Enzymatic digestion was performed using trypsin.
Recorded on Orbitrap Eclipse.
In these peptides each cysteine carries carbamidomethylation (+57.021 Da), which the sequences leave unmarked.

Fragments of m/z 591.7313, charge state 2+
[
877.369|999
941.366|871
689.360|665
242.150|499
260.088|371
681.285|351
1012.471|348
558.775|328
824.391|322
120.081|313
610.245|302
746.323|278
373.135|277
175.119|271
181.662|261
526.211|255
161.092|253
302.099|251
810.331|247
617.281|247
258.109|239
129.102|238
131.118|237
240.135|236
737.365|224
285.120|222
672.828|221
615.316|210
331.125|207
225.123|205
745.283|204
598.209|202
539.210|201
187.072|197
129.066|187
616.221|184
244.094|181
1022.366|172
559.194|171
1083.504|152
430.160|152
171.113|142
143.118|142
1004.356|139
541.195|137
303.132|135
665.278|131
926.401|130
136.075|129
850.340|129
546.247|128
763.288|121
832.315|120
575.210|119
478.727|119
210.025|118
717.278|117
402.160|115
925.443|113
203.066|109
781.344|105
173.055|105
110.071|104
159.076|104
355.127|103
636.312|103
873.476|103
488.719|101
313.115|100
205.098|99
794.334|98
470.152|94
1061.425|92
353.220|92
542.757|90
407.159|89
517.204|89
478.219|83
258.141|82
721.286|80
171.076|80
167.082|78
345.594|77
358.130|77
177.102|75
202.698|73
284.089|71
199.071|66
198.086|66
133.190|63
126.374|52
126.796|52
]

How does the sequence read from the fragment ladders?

Precursor record: m/z 591.7313 | charge 2+ | neutral mass 1181.448 Da.

For the b series, read from the N-terminus and start from a proton (1.007):
b(n) 129.066: +128.059 = possibly Q, or A + G
b(n) 258.109: +129.043 = E
b(n) 373.135: +115.026 = D
b(n) 430.160: +57.025 = G
b(n) 559.194: +129.034 = E
b(n) 616.221: +57.027 = G
b(n) 763.288: +147.067 = F
b(n) 1022.366: +259.078 = a stretch that the mass alone does not identify
From the last b ion to the whole peptide (MH+, less water): 142.08 = a mass that would fit A + A

These steps get as far as {128.059}EDGEGF{259.078}{142.08}, leaving the gaps open.

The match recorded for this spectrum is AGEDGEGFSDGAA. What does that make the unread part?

- AG: calculated 128.059, observed 128.059
- SDG: calculated 259.080, observed 259.078
- AA: calculated 142.074, observed 142.08
Peptide mass: 1181.447 Da (calculated).

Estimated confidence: 99%
Fragment assignments: 120.081 -> imm(F) | 129.066 -> b2 | 161.092 -> y2 | 258.109 -> b3 | 355.127 -> b4-H2O | 373.135 -> b4 | 402.160 -> y5-H2O | 430.160 -> b5 | 541.195 -> b6-H2O | 559.194 -> b6 | 598.209 -> b7-H2O | 616.221 -> b7 | 745.283 -> b8-H2O | 763.288 -> b8 | 810.331 -> y9 | 832.315 -> b9-H2O | 1004.356 -> b11-H2O | 1022.366 -> b11
Likely also present: IQMEAAGM(ox)CR (2+, m/z 591.76): 175.119 -> y1 | 242.150 -> b2 | 539.210 -> y4 | 610.245 -> y5 | 681.285 -> y6 | 941.366 -> y8